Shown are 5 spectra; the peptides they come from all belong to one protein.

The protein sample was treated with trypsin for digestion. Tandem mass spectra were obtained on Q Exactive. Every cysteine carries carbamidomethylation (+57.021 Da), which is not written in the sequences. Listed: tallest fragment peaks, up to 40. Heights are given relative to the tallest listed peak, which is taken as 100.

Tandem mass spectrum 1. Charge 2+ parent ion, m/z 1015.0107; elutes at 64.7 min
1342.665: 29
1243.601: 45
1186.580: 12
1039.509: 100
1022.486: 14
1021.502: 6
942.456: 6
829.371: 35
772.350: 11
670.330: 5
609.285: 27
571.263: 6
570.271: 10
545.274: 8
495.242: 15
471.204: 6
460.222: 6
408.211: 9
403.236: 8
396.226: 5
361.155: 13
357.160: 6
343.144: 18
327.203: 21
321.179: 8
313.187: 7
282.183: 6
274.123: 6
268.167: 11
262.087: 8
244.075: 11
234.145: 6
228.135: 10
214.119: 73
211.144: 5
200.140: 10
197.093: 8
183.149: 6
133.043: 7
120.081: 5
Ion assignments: 234.145: y2 +SK, 321.179: y3 +S, 408.211: y4 +S, 495.242: y5 +S, 609.285: y6 +N, 772.350: y7 +Y, 829.371: y8 +G, 942.456: y9 +L, 1039.509: y10 +P, 1186.580: y11 +F, 1243.601: y12 +G, 1342.665: y13 +V, 214.119: b2 +VN, 327.203: b3 +I, 1021.502: y10-H2O, 1022.486: y10-NH3, 197.093: b2-NH3, 570.271: b5-H2O, 670.330: b6-NH3, 183.149: PL-CO internal, 200.140: NI-CO internal, 211.144: PL internal, 228.135: NI internal, 244.075: CT-H2O internal, 262.087: CT internal, 268.167: PLG internal, 274.123: IC internal, 343.144: CTV-H2O internal, 361.155: CTV internal, 403.236: VVGF internal, 460.222: CTVV internal, 545.274: PLGYN internal, 120.081: F immonium, 133.043: C(cam) immonium
Top candidate: VNICTVVGFPLGYNSSSSK, high

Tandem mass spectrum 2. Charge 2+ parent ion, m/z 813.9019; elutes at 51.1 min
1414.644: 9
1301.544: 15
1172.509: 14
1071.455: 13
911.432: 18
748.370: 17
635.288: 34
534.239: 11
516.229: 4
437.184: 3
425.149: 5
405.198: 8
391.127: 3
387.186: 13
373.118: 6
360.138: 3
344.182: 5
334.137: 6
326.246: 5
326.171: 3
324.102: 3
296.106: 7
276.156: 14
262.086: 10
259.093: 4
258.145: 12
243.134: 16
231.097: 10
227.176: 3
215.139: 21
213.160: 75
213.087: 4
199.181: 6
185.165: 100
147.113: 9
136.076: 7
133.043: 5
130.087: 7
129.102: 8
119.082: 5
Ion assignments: 147.113: y1 +K, 276.156: y2 +E, 405.198: y3 +E, 534.239: y4 +E, 635.288: y5 +T, 748.370: y6 +L, 911.432: y7 +Y, 1071.455: y8 +C, 1172.509: y9 +T, 1301.544: y10 +E, 1414.644: y11 +I, 213.160: b2 +VI, 326.246: b3 +I, 129.102: y1-H2O, 130.087: y1-NH3, 258.145: y2-H2O, 387.186: y3-H2O, 516.229: y4-H2O, 185.165: a2, 199.181: II-CO internal, 213.087: ET-H2O internal, 215.139: LT internal, 227.176: II internal, 231.097: ET internal, 243.134: IE internal, 259.093: EE internal, 262.086: TC internal, 296.106: CY-CO internal, 324.102: CY internal, 326.171: IET-H2O internal, 344.182: IET internal, 360.138: TEE internal, 373.118: ETC-H2O internal, 391.127: ETC internal, 425.149: TCY internal, 437.184: CYL internal, 133.043: C(cam) immonium, 136.076: Y immonium
Top candidate: VIIETCYLTEEEK, high

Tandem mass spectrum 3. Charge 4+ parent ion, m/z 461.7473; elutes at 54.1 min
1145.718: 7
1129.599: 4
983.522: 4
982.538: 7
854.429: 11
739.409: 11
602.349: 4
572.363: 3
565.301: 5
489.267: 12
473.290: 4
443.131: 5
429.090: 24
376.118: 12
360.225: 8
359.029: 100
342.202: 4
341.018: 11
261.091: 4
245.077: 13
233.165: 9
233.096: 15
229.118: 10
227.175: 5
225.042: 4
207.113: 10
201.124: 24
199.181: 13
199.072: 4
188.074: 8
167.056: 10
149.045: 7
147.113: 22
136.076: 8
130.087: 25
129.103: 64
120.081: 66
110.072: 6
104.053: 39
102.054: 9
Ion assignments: 147.113: y1 +K, 360.225: y4 +GGV, 489.267: y5 +E, 602.349: y6 +L, 739.409: y7 +H, 854.429: y8 +D, 982.538: y9 +K, 1129.599: y10 +F, 565.301: y10^2, 261.091: b2 +ME, 376.118: b3 +D, 129.103: y1-H2O, 130.087: y1-NH3, 233.096: a2, 199.181: IL-CO internal, 201.124: DI-CO internal, 227.175: IL internal, 229.118: DI internal, 245.077: ED internal, 342.202: DIL internal, 102.054: E immonium, 104.053: M immonium, 110.072: H immonium, 120.081: F immonium
Top candidate: MEDILLFKDHLEGGVK, high

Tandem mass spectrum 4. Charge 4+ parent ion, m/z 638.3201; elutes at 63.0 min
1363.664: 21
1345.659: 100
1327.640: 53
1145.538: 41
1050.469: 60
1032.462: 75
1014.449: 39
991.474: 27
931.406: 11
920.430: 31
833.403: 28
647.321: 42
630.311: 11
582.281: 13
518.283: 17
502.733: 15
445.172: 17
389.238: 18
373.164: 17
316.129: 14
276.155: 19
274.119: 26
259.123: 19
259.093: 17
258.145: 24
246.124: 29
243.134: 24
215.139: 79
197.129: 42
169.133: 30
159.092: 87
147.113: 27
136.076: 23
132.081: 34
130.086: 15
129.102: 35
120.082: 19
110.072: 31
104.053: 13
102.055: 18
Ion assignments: 147.113: y1 +K, 276.155: y2 +E, 389.238: y3 +I, 518.283: y4 +E, 647.321: y5 +E, 833.403: y6 +W, 920.430: y7 +S, 991.474: y8 +A, 243.134: b2 +EI, 1050.469: b9, 582.281: b10^2 +L, 1363.664: b12 +LS, 129.102: y1-H2O, 130.086: y1-NH3, 258.145: y2-H2O, 931.406: b8-H2O, 1032.462: b9-H2O, 1145.538: b10-H2O, 1345.659: b12-H2O, 102.055: a1, 215.139: a2, 169.133: PV-CO internal, 197.129: PV internal, 246.124: SW-CO internal, 259.093: EE internal, 274.119: SW internal, 316.129: WE internal, 445.172: WEE internal, 104.053: M immonium, 110.072: H immonium, 159.092: W immonium
Top candidate: EIMSHVDHTLLSPVASWEEIEK, high

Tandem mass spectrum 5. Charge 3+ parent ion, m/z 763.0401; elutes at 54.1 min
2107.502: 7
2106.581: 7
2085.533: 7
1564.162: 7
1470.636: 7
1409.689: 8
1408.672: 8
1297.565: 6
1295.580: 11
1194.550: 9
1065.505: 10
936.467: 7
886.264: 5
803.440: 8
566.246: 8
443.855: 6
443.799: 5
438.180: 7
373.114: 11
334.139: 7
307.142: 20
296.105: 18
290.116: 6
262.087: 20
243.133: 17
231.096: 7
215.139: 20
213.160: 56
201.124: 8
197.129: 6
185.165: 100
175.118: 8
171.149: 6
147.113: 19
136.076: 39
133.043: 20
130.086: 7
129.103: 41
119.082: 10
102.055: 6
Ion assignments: 147.113: y1 +K, 307.142: y2 +C, 438.180: y3 +M, 566.246: y4 +Q, 936.467: y7 +EKI, 1065.505: y8 +E, 1194.550: y9 +E, 1295.580: y10 +T, 1408.672: y11 +L, 213.160: b2 +VI, 129.103: y1-H2O, 130.086: y1-NH3, 290.116: y2-NH3, 185.165: a2, 197.129: LT-H2O internal, 215.139: LT internal, 231.096: ET internal, 243.133: IE internal, 262.087: TC internal, 102.055: E immonium, 133.043: C(cam) immonium, 136.076: Y immonium
Top candidate: VIIETCYLTEEEKIQMCK, high

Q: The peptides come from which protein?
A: Deoxyribose-phosphate aldolase (deoC, A0AAE6IUU8, Treponema phagedenis).

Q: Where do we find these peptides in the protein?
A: EIMSHVDHTLLSPVASWEEIEK (5-26), VNICTVVGFPLGYNSSSSK (57-75), VIIETCYLTEEEK (125-137), VIIETCYLTEEEKIQMCK (125-142), MEDILLFKDHLEGGVK (165-180).

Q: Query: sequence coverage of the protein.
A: 75 of 222 residues (34%).